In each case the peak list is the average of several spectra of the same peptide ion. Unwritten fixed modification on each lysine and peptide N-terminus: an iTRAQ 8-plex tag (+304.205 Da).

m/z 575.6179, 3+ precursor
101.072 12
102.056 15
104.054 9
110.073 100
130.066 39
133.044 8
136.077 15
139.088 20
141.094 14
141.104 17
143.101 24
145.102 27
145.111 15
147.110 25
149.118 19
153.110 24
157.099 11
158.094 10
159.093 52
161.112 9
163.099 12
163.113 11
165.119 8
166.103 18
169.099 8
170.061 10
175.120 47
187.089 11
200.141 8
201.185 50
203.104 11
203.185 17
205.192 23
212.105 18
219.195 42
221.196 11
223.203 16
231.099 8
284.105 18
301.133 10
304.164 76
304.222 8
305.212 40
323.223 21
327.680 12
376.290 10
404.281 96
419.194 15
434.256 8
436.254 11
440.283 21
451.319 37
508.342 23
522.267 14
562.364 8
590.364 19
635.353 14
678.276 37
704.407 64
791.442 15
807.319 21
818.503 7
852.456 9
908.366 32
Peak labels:
| m/z | ion |
|---|---|
| 102.06 | immonium E |
| 158.09 | y1-NH3 |
| 159.09 | immonium W |
| 175.12 | y1 |
| 304.16 | y2 |
| 305.21 | cleaved tag |
| 376.29 | a1 |
| 404.28 | b1 |
| 419.19 | y3 |
| 562.36 | a2 |
| 590.36 | b2 |
| 678.28 | y6 |
| 704.41 | b3 |
| 807.32 | y7 |
| 908.37 | y8 |
Match: VWNITEGSDDER [confident]
Formula: C66[13C]7H113N20[15N]O27
Theoretical neutral mass: 1723.8320 Da
Protein: NADPH-dependent aldehyde reductase YqhD (yqhD, Q46856)
Protein's organism: Escherichia coli
Residues whose order the peaks leave open: G7-D9

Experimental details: Sample origin: Escherichia coli. Spectra were acquired by HCD fragmentation.